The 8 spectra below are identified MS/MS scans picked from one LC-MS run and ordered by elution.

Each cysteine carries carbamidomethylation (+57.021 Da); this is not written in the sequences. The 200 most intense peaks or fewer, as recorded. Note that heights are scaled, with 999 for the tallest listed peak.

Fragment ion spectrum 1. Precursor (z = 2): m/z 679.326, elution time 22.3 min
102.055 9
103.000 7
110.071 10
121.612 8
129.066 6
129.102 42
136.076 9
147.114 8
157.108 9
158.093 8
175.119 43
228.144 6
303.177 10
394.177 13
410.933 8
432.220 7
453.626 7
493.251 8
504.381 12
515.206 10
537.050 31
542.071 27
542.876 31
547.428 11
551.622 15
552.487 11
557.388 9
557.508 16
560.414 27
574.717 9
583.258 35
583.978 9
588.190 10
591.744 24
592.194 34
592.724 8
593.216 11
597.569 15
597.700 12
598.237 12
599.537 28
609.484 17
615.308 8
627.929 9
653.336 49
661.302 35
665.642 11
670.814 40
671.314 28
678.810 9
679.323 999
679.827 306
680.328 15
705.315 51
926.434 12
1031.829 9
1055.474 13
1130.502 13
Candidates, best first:
1) RAPAAADSGEEAGR (prob. 90%)
Theoretical neutral mass: 1356.6382 Da | Bonds covered: 5 of 13 | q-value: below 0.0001 | Source protein: Crystallin beta-gamma domain containing 1 (Crybg1, A0A0G2JG52) | Location: 506-519
Matched peaks:
  102.06 immonium E
  157.11 y1-18
  158.09 y1-17
  175.12 y1
  228.14 b2
  303.18 y3
  432.22 y4
  653.34 b7
  670.81 precursor-17^2
  671.31 precursor-17^2+i
  679.32 precursor^2
  679.83 precursor^2+i
  680.33 precursor^2+2i
  705.32 y7
  926.43 b10
  1055.47 b11
  1130.50 y12

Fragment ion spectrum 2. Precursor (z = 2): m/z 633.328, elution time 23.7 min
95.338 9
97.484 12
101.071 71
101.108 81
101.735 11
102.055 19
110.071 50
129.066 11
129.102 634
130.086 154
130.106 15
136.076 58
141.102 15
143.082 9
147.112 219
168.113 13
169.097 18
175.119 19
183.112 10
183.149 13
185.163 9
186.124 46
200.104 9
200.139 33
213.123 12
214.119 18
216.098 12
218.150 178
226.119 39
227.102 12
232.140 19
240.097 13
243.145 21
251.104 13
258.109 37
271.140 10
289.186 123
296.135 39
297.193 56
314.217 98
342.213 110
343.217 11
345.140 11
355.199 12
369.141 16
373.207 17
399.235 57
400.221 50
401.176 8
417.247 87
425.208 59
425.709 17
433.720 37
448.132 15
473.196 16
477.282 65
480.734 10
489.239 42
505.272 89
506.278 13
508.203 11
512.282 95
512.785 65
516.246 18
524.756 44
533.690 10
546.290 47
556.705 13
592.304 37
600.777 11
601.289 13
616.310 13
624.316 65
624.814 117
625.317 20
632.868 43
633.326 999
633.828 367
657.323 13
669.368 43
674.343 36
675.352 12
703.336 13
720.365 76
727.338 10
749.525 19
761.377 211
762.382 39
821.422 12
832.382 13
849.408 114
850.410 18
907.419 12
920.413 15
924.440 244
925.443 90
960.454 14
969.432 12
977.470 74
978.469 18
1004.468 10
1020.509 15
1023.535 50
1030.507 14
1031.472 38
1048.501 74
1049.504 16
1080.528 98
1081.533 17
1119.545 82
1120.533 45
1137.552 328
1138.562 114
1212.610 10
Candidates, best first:
1) KGGVYSQEQAAK (prob. 99%)
Theoretical neutral mass: 1264.6412 Da | Bonds covered: 11 of 11 | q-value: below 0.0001 | Source protein: Guanine nucleotide-binding protein-like 3-like protein (Gnl3l, Q6PGG6) | Location: 369-380
Matched peaks:
  101.07 immonium Q
  101.11 a1
  102.06 immonium E
  129.10 y1-18
  130.09 y1-17
  130.11 y1-18+i
  136.08 immonium Y
  143.08 internal-AA
  147.11 y1
  168.11 b2-18
  169.10 b2-17
  186.12 b2
  200.10 internal-QA
  200.14 y2-18
  214.12 internal-GGV
  216.10 internal-SQ
  218.15 y2
  226.12 b3-17
  240.10 internal-QE-18
  243.15 b3
  251.10 internal-YS
  258.11 internal-QE
  271.14 internal-QAA
  289.19 y3
  314.22 a4
  342.21 b4
  343.22 b4+i
  345.14 internal-SQE
  399.24 y4-18
  400.22 y4-17
  417.25 y4
  425.21 b8^2
  425.71 b8^2+i
  473.20 internal-SQEQ
  477.28 a5
  489.24 b9^2
  505.27 b5
  506.28 b5+i
  508.20 internal-YSQE
  516.25 b10-17^2
  524.76 b10^2
  546.29 y5
  592.30 b6
  624.32 precursor-18^2
  624.81 precursor-17^2
  625.32 precursor-17^2+i
  633.33 precursor^2
  633.83 precursor^2+i
  657.32 y6-17
  674.34 y6
  675.35 y6+i
  703.34 b7-17
  720.37 b7
  761.38 y7
  762.38 y7+i
  832.38 b8-17
  849.41 b8
  850.41 b8+i
  907.42 y8-17
  924.44 y8
  925.44 y8+i
  977.47 b9
  978.47 b9+i
  1020.51 a10
  1031.47 b10-17
  1048.50 b10
  1049.50 b10+i
  1080.53 y10
  1081.53 y10+i
  1119.55 b11
  1120.53 y11-17
  1137.55 y11
  1138.56 y11+i

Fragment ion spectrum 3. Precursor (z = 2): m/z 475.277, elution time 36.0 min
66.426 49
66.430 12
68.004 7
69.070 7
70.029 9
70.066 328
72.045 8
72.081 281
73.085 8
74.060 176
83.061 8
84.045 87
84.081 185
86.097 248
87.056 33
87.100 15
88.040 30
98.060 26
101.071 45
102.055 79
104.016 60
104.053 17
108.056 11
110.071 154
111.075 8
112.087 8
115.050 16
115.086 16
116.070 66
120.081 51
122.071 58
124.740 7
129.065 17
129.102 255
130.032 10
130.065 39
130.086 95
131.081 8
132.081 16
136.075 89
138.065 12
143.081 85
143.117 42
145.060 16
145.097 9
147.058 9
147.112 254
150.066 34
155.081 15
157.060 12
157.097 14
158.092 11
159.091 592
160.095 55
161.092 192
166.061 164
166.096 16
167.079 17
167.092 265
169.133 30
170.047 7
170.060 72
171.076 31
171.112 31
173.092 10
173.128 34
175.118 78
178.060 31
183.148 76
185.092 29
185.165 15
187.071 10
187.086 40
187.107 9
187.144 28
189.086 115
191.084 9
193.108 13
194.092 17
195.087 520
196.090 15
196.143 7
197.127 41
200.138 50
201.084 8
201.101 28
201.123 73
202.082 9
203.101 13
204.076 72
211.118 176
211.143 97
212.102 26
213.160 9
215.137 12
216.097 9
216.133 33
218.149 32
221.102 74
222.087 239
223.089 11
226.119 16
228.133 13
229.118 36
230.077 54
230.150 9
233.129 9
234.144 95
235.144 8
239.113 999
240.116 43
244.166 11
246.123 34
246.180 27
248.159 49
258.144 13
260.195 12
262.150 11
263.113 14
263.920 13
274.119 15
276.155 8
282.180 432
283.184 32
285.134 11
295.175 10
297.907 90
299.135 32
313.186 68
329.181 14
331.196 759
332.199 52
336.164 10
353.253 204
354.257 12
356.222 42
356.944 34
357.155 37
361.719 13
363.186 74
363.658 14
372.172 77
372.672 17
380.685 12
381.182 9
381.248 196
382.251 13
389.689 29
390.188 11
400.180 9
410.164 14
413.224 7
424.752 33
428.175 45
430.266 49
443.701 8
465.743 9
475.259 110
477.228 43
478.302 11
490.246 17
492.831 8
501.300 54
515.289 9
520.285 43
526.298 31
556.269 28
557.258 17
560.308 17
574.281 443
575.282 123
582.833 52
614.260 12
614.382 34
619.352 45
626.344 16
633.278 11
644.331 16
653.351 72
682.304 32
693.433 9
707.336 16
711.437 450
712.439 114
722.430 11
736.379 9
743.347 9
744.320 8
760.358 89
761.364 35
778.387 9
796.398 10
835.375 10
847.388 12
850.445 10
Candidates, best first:
1) THPLAVPSK (prob. 99%)
Theoretical neutral mass: 948.5393 Da | Bonds covered: 8 of 8 | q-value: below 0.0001 | Source protein: Methyl-CpG-binding domain protein 1 (Mbd1, Q9Z2E2) | Location: 76-84
Matched peaks:
  70.07 immonium P
  72.08 immonium V
  73.09 immonium V+i
  74.06 a1
  84.08 immonium K-17
  86.10 immonium L/I
  87.10 immonium L/I+i
  110.07 immonium H
  111.08 immonium H+i
  129.10 y1-18
  130.09 y1-17
  143.12 internal-AV-28
  147.11 y1
  157.10 internal-PS-28
  167.08 internal-PS-18
  169.13 internal-VP-28
  171.11 internal-AV
  183.15 internal-PL-28
  185.09 internal-PS
  197.13 internal-VP
  211.12 a2
  211.14 internal-PL
  216.13 y2-18
  221.10 b2-18
  234.14 y2
  239.11 b2
  240.12 b2+i
  282.18 internal-PLA
  283.18 internal-PLA+i
  313.19 y3-18
  331.20 y3
  332.20 y3+i
  336.16 b3
  356.22 y7^2
  381.25 internal-PLAV
  382.25 internal-PLAV+i
  424.75 y8^2
  430.27 y4
  478.30 internal-PLAVP
  501.30 y5
  520.29 b5
  614.38 y6
  619.35 b6
  693.43 y7-18
  711.44 y7
  712.44 y7+i
Probable co-eluting peptide: TSWPNSEK (2+), giving b2 189.09, y2 276.16, y3 363.19, y4 477.23, y5 574.28, y6 760.36, y7 847.39

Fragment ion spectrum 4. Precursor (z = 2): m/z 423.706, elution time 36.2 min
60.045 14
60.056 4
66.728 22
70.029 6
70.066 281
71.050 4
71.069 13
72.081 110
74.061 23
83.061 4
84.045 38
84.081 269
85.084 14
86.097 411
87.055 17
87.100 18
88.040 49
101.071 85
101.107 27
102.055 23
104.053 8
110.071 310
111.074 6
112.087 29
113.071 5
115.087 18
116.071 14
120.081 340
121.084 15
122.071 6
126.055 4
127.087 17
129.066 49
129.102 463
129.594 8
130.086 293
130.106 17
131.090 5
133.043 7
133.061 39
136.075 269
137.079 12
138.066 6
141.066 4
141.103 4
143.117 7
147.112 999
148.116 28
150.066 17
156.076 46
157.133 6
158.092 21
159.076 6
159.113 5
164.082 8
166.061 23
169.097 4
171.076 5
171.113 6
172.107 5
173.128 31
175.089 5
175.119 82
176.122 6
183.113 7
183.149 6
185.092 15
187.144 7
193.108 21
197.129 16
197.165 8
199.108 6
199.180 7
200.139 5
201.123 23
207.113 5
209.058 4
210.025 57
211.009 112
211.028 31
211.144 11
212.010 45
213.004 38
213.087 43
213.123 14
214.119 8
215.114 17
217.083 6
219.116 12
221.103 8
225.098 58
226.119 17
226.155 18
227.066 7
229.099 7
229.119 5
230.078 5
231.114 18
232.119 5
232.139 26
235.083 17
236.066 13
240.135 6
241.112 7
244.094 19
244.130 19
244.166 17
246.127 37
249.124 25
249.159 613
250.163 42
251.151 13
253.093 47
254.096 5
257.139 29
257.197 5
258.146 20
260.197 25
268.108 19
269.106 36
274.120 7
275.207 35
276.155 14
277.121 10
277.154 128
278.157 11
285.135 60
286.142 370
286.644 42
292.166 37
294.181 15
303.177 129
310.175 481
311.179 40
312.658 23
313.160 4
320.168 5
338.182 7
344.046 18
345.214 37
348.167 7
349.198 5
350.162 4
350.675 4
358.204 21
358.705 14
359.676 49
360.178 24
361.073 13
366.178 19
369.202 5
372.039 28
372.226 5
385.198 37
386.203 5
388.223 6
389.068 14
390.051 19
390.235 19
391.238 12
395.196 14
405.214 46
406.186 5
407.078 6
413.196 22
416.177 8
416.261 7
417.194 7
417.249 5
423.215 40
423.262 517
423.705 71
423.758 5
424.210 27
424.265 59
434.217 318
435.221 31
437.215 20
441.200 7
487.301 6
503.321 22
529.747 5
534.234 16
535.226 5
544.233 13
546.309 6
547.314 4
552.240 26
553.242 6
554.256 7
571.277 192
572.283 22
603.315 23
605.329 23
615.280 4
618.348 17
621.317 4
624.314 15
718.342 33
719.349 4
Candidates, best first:
1) GAFHMAGR (prob. 99%)
Theoretical neutral mass: 845.3966 Da | Bonds covered: 7 of 7 | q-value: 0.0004 | Source protein: Laminin subunit beta-3 (Lamb3, Q61087) | Location: 823-830
Matched peaks:
  101.07 a2
  104.05 immonium M
  110.07 immonium H
  111.07 immonium H+i
  112.09 immonium R-17
  120.08 immonium F
  121.08 immonium F+i
  129.07 b2
  158.09 y1-17
  175.12 y1
  176.12 y1+i
  215.11 y2-17
  232.14 y2
  286.14 y5^2
  286.64 y5^2+i
  303.18 y3
  359.68 y6^2
  360.18 y6^2+i
  385.20 a4
  386.20 a4+i
  395.20 y7^2
  413.20 b4
  416.18 internal-FHM
  417.19 y4-17
  423.71 precursor^2
  424.21 precursor^2+i
  434.22 y4
  435.22 y4+i
  544.23 b5
  571.28 y5
  572.28 y5+i
  718.34 y6
  719.35 y6+i

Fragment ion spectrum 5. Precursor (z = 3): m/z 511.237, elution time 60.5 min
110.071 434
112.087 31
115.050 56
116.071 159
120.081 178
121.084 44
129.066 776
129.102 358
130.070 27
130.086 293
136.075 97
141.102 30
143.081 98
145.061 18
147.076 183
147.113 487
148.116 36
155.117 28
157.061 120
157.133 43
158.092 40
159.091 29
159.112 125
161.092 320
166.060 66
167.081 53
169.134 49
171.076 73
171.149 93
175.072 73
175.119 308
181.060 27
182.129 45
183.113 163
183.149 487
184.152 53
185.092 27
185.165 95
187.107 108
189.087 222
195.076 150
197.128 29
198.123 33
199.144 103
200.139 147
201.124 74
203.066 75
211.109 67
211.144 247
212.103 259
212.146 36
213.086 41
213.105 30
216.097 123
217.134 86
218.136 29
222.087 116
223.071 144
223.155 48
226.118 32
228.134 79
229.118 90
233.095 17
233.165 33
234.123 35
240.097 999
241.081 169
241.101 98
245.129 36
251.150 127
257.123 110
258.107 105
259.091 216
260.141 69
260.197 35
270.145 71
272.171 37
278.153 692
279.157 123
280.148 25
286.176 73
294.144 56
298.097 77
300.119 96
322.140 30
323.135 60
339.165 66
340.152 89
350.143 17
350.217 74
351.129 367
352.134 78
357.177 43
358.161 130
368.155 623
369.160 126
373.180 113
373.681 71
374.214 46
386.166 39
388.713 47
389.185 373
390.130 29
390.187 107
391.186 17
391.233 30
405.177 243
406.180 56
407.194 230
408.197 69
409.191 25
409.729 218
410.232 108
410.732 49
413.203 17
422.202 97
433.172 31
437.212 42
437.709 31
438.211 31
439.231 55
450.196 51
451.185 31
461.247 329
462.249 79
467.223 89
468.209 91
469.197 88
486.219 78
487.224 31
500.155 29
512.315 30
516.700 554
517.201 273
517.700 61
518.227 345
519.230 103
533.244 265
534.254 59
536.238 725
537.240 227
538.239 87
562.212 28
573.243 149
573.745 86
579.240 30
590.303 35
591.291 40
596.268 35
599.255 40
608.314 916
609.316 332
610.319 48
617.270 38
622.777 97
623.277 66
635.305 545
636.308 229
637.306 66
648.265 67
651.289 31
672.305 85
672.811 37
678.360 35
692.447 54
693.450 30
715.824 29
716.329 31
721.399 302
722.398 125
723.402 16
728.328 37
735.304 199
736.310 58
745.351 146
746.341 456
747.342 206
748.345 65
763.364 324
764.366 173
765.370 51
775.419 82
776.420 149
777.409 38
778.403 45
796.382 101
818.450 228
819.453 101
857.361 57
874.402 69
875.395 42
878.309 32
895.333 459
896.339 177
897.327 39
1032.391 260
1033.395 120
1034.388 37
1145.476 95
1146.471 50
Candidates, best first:
1) TSVVIHCSDGWDR (prob. 99%)
Theoretical neutral mass: 1530.6885 Da | Bonds covered: 9 of 12 | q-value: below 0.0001 | Source protein: Phosphatidylinositol-3-phosphate phosphatase MTMR1 (Mtmr1, Q9Z2C4) | Location: 436-448
Matched peaks:
  110.07 immonium H
  112.09 immonium R-17
  158.09 y1-17
  159.09 immonium W
  161.09 a2
  171.08 b2-18
  175.12 y1
  189.09 b2
  270.15 b3-18
  286.18 internal-SVV
  350.22 internal-VIH
  368.16 y6^2
  500.16 internal-HCSD
  516.70 y8^2
  517.20 y8^2+i
  517.70 y8^2+2i
  533.24 y4
  573.24 y9^2
  573.75 y9^2+i
  622.78 y10^2
  623.28 y10^2+i
  672.31 y11^2
  672.81 y11^2+i
  715.82 y12^2
  716.33 y12^2+i
  735.30 y6
  736.31 y6+i
  878.31 y7-17
  895.33 y7
  896.34 y7+i
  1032.39 y8
  1033.40 y8+i
  1145.48 y9
  1146.47 y9+i
Probable co-eluting peptide: SDPLFSAQR (2+), giving b2 203.07, b3 300.12, y3 374.21, b4 413.20, y4 461.25, y5 608.31, y6 721.40, y7 818.45

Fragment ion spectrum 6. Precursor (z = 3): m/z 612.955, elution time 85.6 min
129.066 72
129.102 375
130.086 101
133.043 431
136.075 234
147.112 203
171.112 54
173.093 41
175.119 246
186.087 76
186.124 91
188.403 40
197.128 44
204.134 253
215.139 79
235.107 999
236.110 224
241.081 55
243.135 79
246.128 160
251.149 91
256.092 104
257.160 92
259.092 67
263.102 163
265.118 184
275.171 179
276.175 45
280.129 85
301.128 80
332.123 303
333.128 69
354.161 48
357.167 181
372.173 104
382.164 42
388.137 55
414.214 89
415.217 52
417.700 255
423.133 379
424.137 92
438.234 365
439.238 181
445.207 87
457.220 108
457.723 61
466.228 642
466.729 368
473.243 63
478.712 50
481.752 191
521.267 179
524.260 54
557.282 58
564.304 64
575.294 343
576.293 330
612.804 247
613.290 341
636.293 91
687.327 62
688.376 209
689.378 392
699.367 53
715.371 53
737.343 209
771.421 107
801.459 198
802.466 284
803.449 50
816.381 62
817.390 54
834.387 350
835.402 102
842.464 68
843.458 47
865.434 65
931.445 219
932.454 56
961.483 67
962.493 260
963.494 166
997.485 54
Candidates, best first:
1) EYIEELEPPTDSSTAR (prob. 90%)
Theoretical neutral mass: 1835.8425 Da | Bonds covered: 6 of 15 | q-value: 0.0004 | Source protein: Protein Hook homolog 2 (Hook2, Q7TMK6) | Location: 560-575
Matched peaks:
  136.08 immonium Y
  175.12 y1
  265.12 a2
  372.17 internal-IEE
  417.70 y8^2
  457.22 y9-18^2
  457.72 y9-18^2+i
  466.23 y9^2
  466.73 y9^2+i
  521.27 y5
  636.29 y6
  737.34 y7
  816.38 y8-18
  817.39 y8-18+i
  834.39 y8
  931.45 y9
  932.45 y9+i

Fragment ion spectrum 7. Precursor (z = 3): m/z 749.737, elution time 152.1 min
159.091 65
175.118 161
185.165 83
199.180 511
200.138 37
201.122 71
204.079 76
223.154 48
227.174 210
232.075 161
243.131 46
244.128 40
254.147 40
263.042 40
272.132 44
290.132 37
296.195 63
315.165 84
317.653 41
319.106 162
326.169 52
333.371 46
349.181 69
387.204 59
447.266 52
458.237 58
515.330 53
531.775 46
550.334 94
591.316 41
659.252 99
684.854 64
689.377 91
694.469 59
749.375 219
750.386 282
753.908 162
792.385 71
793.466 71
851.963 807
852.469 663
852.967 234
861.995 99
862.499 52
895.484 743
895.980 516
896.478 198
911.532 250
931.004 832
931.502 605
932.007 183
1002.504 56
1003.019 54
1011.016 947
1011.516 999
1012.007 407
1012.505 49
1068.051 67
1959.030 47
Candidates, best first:
1) LLCASPVEYFRPGLELLNR (prob. 99%)
Theoretical neutral mass: 2246.1882 Da | Bonds covered: 10 of 18 | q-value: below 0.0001 | Source protein: Protein angel homolog 1 (Angel1, Q8VCU0) | Location: 340-358
Matched peaks:
  175.12 y1
  199.18 a2
  204.08 internal-CA-28
  227.17 b2
  232.08 internal-CA
  243.13 internal-LE
  272.13 y2-17
  319.11 internal-CAS
  326.17 internal-PVE
  387.20 b3
  447.27 y8-18^2
  458.24 b4
  515.33 y4
  689.38 y11^2
  753.91 y12^2
  851.96 y14^2
  852.47 y14^2+i
  852.97 y14^2+2i
  895.48 y15^2
  895.98 y15^2+i
  896.48 y15^2+2i
  911.53 y8
  931.00 y16^2
  931.50 y16^2+i
  932.01 y16^2+2i
  1002.50 y17-17^2
  1011.02 y17^2
  1011.52 y17^2+i
  1959.03 b17

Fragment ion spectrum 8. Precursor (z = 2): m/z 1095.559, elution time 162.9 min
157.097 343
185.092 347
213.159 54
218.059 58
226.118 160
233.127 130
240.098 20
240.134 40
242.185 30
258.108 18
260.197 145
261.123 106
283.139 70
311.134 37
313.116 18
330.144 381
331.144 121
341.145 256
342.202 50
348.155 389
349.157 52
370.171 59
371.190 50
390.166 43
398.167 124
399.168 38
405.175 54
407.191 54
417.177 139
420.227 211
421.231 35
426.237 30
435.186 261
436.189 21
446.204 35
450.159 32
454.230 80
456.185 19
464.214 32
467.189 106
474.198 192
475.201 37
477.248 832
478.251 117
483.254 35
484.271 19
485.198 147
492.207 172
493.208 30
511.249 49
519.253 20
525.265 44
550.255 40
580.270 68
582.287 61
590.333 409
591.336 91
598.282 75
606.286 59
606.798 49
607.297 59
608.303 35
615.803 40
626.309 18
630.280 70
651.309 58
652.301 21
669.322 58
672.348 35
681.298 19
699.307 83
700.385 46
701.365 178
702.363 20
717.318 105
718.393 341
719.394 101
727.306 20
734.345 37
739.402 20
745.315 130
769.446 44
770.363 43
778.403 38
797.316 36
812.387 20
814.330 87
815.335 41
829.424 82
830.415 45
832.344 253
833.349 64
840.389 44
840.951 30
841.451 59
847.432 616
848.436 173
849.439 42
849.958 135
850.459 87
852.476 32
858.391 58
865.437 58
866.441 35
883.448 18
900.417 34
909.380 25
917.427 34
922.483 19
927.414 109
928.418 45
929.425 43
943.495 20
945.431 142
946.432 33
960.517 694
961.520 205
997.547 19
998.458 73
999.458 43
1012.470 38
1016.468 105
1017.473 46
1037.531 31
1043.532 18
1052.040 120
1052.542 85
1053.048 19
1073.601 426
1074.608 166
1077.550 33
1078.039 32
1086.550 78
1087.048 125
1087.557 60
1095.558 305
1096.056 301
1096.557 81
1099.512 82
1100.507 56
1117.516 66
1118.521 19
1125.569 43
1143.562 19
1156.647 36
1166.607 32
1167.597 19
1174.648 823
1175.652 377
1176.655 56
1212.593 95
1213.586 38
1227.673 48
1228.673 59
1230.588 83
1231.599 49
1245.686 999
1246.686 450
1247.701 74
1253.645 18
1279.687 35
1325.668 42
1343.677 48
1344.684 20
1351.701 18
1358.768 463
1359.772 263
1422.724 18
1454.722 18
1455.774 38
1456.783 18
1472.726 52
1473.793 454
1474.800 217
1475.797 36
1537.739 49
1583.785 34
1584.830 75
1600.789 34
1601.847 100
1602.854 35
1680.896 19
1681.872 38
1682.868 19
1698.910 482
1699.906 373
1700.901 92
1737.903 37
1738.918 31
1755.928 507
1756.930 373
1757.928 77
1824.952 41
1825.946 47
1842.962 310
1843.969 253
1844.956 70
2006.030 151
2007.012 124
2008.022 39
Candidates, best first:
1) SPYSGPQDLATLLEQIGCLK (prob. 99%)
Theoretical neutral mass: 2189.1038 Da | Bonds covered: 18 of 19 | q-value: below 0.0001 | Source protein: Ankyrin repeat and SAM domain-containing protein 3 (Anks3, Q9CZK6) | Location: 421-440
Matched peaks:
  157.10 a2
  185.09 b2
  218.06 internal-GC
  226.12 internal-PQ
  233.13 internal-PY-28
  240.10 internal-EQ-18
  242.19 y2-18
  258.11 internal-EQ
  260.20 y2
  261.12 internal-PY
  283.14 internal-GPQ
  330.14 b3-18
  331.14 internal-IGC
  341.15 internal-PQD
  348.16 b3
  349.16 b3+i
  370.17 internal-SGPQ
  371.19 internal-LEQ
  398.17 internal-GPQD
  399.17 internal-GPQD+i
  405.18 internal-PYSG
  407.19 a4
  417.18 b4-18
  420.23 y3
  421.23 y3+i
  435.19 b4
  436.19 b4+i
  454.23 internal-PQDL
  464.21 a5
  474.20 b5-18
  475.20 b5-18+i
  477.25 y4
  478.25 y4+i
  492.21 b5
  493.21 b5+i
  525.27 internal-PQDLA
  590.33 y5
  591.34 y5+i
  626.31 internal-PQDLAT
  699.31 b7-18
  701.37 y6-17
  702.36 y6-17+i
  717.32 b7
  718.39 y6
  719.39 y6+i
  814.33 b8-18
  815.34 b8-18+i
  829.42 y7-18
  830.42 y7-17
  832.34 b8
  833.35 b8+i
  840.95 y15-18^2
  841.45 y15-17^2
  847.43 y7
  848.44 y7+i
  849.44 y7+2i
  849.96 y15^2
  850.46 y15^2+i
  927.41 b9-18
  928.42 b9-18+i
  929.43 b9-18+2i
  943.50 y8-17
  945.43 b9
  946.43 b9+i
  960.52 y8
  961.52 y8+i
  998.46 b10-18
  999.46 b10-18+i
  1016.47 b10
  1017.47 b10+i
  1043.53 y19-17^2
  1052.04 y19^2
  1052.54 y19^2+i
  1053.05 y19^2+2i
  1073.60 y9
  1074.61 y9+i
  1086.55 precursor-18^2
  1087.05 precursor-17^2
  1087.56 precursor-17^2+i
  1095.56 precursor^2
  1096.06 precursor^2+i
  1096.56 precursor^2+2i
  1099.51 b11-18
  1100.51 b11-18+i
  1117.52 b11
  1118.52 b11+i
  1156.65 y10-18
  1174.65 y10
  1175.65 y10+i
  1176.66 y10+2i
  1212.59 b12-18
  1213.59 b12-18+i
  1227.67 y11-18
  1228.67 y11-18+i
  1230.59 b12
  1231.60 b12+i
  1245.69 y11
  1246.69 y11+i
  1325.67 b13-18
  1343.68 b13
  1344.68 b13+i
  1358.77 y12
  1359.77 y12+i
  1454.72 b14-18
  1455.77 y13-18
  1456.78 y13-18+i
  1472.73 b14
  1473.79 y13
  1474.80 y13+i
  1475.80 y13+2i
  1584.83 y14-17
  1600.79 b15
  1601.85 y14
  1602.85 y14+i
  1680.90 y15-18
  1681.87 y15-17
  1682.87 y15-17+i
  1698.91 y15
  1699.91 y15+i
  1700.90 y15+2i
  1737.90 y16-18
  1738.92 y16-18+i
  1755.93 y16
  1756.93 y16+i
  1757.93 y16+2i
  1824.95 y17-18
  1825.95 y17-18+i
  1842.96 y17
  1843.97 y17+i
  2006.03 y18

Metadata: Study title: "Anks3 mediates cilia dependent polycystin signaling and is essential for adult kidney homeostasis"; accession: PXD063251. The specimen is from Mus musculus. Sample conditions: strain: Pkd1 flox/flox; Pax8rtTA; TetOCre; material: primary kidney cell culture; extract: anti-Anks3 immunoprecipitate, 75 kDa gel band. The proteins were cleaved with trypsin. Mass spectrometer: Q Exactive Plus.